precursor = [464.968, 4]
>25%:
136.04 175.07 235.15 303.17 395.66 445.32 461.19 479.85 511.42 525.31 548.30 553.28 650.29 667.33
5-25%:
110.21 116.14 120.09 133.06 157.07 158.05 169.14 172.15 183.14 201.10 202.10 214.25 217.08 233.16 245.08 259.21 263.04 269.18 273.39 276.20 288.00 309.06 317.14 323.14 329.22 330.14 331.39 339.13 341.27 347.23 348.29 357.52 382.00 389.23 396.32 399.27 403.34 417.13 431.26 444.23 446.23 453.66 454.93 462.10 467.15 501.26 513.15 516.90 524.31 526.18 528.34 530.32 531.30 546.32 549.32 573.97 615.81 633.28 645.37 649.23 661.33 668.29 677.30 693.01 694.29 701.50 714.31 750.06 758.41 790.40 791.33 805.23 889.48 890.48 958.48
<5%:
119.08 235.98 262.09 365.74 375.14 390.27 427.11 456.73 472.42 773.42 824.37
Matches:
#1 LMHAAHQ(deam)VC(cam)PYSNATR | 98%
Calculated monoisotopic mass: 1855.8458 Da
Share of listed intensity explained: 45%
Bond coverage: 12 of 15
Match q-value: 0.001
Precursor neutral mass: 1855.843 Da
Residues whose order the peaks leave open: L1-M2, H3-A5
Assigned peaks: 175.07 (y1); 276.20 (y2); 347.23 (y3); 461.19 (y4); 548.30 (y5); 667.33 (y11 2+); 245.08 (b2); 524.31 (b5); 661.33 (b6); 331.39 (b6 2+); 790.40 (b7); 395.66 (b7 2+); 889.48 (b8); 445.32 (b8 2+); 525.31 (b9 2+); 573.97 (b10 2+); 158.05 (y1-NH3); 329.22 (y3-H2O); 330.14 (y3-NH3); 444.23 (y4-NH3); 530.32 (y5-H2O); 531.30 (y5-NH3); 217.08 (a2); 110.21 (H immonium); 136.04 (Y immonium); 462.10 (y4 M+1); 549.32 (y5 M+1); 890.48 (b8 M+1)

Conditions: The study covers Rhizobium sp. Leaf68 and Sphingomonas sp. Leaf257. Digestion: trypsin. The instrument was Orbitrap Fusion, and the fragmentation method was HCD. MS2 resolution: low (0.5 m/z tolerance).